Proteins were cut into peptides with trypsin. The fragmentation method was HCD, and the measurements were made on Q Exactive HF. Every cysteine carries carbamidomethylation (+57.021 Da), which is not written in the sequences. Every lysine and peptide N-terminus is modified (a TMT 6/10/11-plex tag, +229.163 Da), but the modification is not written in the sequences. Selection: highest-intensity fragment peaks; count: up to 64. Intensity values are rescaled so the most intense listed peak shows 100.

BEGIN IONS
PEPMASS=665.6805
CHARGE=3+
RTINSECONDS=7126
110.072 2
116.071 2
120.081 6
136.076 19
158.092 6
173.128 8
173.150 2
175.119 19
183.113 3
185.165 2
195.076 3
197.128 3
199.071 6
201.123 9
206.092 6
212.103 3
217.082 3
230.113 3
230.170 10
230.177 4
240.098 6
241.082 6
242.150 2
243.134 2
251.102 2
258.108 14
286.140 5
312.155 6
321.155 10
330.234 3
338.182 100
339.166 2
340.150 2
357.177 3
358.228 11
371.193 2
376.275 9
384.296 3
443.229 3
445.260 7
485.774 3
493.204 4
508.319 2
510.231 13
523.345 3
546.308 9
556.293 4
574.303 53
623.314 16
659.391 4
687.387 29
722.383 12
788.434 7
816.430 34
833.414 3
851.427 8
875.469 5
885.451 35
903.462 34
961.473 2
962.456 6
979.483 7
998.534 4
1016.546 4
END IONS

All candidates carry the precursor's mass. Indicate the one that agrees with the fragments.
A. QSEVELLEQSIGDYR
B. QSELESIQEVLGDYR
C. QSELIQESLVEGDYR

Answer B: QSELESIQEVLGDYR. Matched b and y ions per candidate: 8 for A, 14 for B and 8 for C.

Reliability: firm, 99%
Fragment annotation: 136.076 [immonium Y] | 158.092 [y1-NH3] | 173.128 [internal SI-CO] | 175.119 [y1] | 183.113 [internal SI-H2O] | 199.071 [internal SE-H2O] | 201.123 [internal SI] | 217.082 [internal SE] | 230.113 [internal QE-CO] | 230.170 [cleaved tag] | 240.098 [internal QE-H2O] | 242.150 [internal IQ] | 243.134 [internal EL] | 258.108 [internal QE] | 286.140 [internal LGD] | 321.155 [y2-NH3] | 330.234 [a1] | 338.182 [y2] | 339.166 [internal QEV-H2O] | 357.177 [internal QEV] | 358.228 [b1] | 371.193 [internal IQE] | 445.260 [b2] | 493.204 [y4-NH3] | 510.231 [y4] | 546.308 [a3] | 556.293 [b3-H2O] | 574.303 [b3] | 623.314 [y5] | 659.391 [a4] | 687.387 [b4] | 722.383 [y6] | 788.434 [a5] | 816.430 [b5] | 833.414 [y7-H2O] | 851.427 [y7] | 875.469 [a6] | 885.451 [b6-H2O] | 903.462 [b6] | 961.473 [y8-H2O] | 962.456 [y8-NH3] | 979.483 [y8] | 998.534 [b7-H2O] | 1016.546 [b7]